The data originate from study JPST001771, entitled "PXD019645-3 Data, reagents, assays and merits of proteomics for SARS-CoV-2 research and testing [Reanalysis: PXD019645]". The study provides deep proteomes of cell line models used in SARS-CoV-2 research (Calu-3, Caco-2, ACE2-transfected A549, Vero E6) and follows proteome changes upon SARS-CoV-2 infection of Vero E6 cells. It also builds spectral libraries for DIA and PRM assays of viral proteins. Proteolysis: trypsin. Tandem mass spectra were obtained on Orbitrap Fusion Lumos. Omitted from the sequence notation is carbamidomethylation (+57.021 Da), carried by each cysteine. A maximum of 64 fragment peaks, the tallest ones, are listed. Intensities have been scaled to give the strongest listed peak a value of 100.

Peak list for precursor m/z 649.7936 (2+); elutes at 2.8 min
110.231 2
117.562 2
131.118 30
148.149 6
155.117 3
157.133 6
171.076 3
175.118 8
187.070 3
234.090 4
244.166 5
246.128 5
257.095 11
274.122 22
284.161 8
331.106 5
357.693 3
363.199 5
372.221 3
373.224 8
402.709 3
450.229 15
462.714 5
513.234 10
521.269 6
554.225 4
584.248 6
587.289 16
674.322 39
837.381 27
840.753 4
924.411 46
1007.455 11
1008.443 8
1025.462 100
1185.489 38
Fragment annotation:
175.118 y1 +R
363.199 y3 +ST
450.229 y4 +S
587.289 y5 +H
674.322 y6 +S
837.381 y7 +Y
924.411 y8 +S
462.714 y8^2+
1025.462 y9 +T
513.234 y9^2+
1185.489 y10 +C
274.122 b2 +LC
1007.455 y9-18
1008.443 y9-17
584.248 y10-18^2+
246.128 a2
Potential peptides:
- LCTSYSHSSTR [confident]
Modifications: only the fixed ones
Elemental formula: C52H83N17O20S
Calculated mass: 1297.5721 Da
Error: +0.4 ppm
Matched intensity: 75%